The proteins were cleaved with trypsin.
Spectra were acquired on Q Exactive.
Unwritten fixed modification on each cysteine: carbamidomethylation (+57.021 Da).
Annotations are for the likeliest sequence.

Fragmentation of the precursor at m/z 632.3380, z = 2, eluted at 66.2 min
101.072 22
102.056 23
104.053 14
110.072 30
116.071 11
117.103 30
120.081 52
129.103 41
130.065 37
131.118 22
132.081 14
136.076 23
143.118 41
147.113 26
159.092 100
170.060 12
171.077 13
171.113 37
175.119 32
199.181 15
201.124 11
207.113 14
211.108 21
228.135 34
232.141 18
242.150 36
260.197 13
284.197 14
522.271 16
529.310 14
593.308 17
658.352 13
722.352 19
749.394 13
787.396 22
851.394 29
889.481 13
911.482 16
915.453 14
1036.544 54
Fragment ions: y1 = 175.119 | y2 = 232.141 | y6 = 749.394 | y9 = 1036.544 | b2 = 228.135 | b2-NH3 = 211.108 | immonium Q = 101.072 | immonium E = 102.056 | immonium F = 120.081
Possible sequences:
1. VQSTVQEIFGR (strong)
Modified residues: none
Precursor mass error: -0.4 ppm
Matched intensity: 27%
Bonds covered: 4 of 10
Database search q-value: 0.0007